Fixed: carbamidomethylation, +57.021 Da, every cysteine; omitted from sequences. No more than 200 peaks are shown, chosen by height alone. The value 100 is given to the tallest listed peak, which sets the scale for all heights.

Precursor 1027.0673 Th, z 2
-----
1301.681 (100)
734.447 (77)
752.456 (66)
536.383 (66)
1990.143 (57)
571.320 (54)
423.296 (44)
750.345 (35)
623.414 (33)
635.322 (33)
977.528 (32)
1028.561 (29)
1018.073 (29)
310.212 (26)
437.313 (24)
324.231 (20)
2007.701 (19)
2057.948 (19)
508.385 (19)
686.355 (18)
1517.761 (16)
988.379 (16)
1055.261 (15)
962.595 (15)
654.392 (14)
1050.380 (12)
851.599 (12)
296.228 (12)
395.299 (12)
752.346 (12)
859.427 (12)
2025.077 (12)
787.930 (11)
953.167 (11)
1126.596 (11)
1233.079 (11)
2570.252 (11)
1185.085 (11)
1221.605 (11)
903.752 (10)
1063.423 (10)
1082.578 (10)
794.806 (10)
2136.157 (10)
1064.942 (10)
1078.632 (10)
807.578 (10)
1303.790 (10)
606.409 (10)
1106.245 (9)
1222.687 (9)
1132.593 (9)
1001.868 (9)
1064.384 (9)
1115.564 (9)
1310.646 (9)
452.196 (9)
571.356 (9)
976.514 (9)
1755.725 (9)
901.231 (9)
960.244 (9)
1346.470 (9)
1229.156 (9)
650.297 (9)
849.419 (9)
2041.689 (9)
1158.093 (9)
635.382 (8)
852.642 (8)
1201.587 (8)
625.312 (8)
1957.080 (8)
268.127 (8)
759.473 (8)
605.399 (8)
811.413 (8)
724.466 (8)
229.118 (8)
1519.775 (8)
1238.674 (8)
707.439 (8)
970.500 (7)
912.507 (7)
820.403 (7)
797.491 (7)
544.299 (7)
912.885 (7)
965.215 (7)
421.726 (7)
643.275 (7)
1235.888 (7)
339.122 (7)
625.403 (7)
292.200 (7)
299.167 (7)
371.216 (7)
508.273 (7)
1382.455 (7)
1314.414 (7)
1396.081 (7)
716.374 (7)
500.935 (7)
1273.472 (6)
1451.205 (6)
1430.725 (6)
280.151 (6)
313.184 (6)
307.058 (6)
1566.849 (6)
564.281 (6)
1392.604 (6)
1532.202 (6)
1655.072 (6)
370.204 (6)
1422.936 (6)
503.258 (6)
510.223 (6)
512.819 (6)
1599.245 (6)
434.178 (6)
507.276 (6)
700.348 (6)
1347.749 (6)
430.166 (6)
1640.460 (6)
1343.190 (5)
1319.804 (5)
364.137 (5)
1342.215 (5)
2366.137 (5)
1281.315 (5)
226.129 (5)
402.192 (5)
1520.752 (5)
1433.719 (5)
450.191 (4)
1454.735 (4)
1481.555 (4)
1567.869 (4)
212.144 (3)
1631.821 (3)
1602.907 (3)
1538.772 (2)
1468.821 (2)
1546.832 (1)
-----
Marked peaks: 1301.68: y11, 734.45: b7-H2O, 752.46: b7, 536.38: b5, 571.32: y5-CH4SO, 423.30: b4, 750.35: y6, 623.41: b6, 635.32: y5, 977.53: y17²⁺, 1018.07: precursor-H2O²⁺, 310.21: b3, 437.31: int PLLL, 324.23: int PLL, 508.39: a5, 1517.76: y13, 962.60: b9, 1303.79: b12, 976.51: y8, 605.40: b6-H2O, 724.47: a7, 292.20: b3-H2O, 1430.73: y12, 1566.85: y14-CH4SO, 564.28: y4
Best match: VPLLLSEPIN[+0.9840]IIDALEM[+15.9949]R
Confidence in the match: 0.98
Alternatives: none found
PTMs: deamidation on N10 and oxidation on M17 | Formula: C92H157N21O29S | Theoretical neutral mass: 2052.1177 Da | Precursor mass error: +1.2 ppm | Intensity explained: 42% | Backbone bonds with an ion: 11 of 17 | Neutral mass: 2052.120 Da | Residues whose order the peaks leave open: P2-L3, P8-I9, L15-R18

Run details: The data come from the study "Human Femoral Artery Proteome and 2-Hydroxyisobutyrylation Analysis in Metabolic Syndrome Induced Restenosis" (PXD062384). Sample organism: Homo sapiens. Peptides were produced with trypsin as the protease. For these measurements the instrument was timsTOF Pro. The peak lists were processed by MaxQuant, which moves fragments of known charge to their 1+ m/z.